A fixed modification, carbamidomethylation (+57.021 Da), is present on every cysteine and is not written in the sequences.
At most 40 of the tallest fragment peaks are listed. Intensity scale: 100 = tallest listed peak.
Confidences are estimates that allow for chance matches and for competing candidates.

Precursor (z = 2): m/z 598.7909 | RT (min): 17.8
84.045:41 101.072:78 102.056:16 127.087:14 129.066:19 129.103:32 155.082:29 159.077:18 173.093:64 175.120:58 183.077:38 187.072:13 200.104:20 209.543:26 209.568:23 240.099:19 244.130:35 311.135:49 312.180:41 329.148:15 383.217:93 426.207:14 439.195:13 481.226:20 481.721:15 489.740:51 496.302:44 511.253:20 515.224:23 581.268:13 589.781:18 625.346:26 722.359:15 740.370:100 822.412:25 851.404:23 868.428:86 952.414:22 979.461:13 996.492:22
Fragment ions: imm. E-18 = 84.045, imm. Q = 101.072, a1 = 102.056, a2 = 173.093, y1 = 175.120, b2-18 = 183.077, internal AQ = 200.104, b3-18 = 311.135, y2 = 312.180, b3 = 329.148, y3 = 383.217, y7-17(2+) = 426.207, b4-18 = 439.195, y8-18(2+) = 489.740, y4 = 496.302, parent-18(2+) = 589.781, y5 = 625.346, y6-18 = 722.359, y6 = 740.370, y7-17 = 851.404, y7 = 868.428, y8-17 = 979.461, y8 = 996.492
Sequence: EAQQS(+27.99)EIAHR, high, 90%
Chemical formula: C48H77N17O19; Matched intensity: 72%; Bond coverage: 8 of 9; Precursor neutral mass: 1195.567 Da; Order not fixed by the main ion series: E1-A2

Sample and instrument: Organism of origin: Ursus arctos arctos. Peptides were generated by digestion with trypsin. Fragment spectra were generated by HCD and measured on Q Exactive HF.